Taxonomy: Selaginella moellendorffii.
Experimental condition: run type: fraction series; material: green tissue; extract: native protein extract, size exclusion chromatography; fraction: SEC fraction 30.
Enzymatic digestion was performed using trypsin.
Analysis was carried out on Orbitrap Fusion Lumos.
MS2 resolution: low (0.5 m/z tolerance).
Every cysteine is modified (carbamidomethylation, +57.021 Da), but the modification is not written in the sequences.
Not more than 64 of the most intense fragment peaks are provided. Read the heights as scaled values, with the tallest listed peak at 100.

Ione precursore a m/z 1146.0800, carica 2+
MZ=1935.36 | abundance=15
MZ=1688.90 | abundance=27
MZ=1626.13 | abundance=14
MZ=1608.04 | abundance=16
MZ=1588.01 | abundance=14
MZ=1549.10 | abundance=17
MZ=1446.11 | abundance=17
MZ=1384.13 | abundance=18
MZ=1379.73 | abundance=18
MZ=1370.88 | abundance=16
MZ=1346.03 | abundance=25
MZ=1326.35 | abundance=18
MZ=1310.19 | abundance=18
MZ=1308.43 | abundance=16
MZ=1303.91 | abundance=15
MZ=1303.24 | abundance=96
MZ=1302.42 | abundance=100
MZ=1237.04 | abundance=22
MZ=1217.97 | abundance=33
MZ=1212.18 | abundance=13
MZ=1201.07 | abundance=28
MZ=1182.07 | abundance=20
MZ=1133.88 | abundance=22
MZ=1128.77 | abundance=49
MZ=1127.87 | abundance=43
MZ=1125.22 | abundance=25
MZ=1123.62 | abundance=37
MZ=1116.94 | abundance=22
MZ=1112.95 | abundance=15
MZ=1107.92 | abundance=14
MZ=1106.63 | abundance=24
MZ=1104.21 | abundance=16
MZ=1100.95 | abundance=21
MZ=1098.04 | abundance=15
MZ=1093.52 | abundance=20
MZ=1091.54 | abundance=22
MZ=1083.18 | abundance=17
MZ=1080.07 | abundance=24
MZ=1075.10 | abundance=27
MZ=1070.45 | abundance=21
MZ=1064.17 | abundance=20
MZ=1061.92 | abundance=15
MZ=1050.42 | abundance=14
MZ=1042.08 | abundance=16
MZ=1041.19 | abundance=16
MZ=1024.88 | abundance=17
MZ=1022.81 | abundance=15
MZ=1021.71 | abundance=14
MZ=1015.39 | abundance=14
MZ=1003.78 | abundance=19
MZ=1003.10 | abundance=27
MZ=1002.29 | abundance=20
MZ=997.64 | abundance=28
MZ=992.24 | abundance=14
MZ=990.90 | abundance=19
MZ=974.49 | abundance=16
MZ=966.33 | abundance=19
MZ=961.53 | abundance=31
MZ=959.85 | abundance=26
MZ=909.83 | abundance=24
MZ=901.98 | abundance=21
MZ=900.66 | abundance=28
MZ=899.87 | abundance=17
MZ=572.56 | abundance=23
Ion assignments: y5+ at 572.56 | y10+ at 1116.94 | y11+ +T at 1217.97 | y13+ +DI at 1446.11 | y17+ at 1935.36 | b8+ at 961.53
Sequence: NLENFEVDITNTESLLQGVR
Estimated confidence: probable
Modifications: none | Theoretical neutral mass: 2290.1441 Da | Measured neutral mass: 2290.145 Da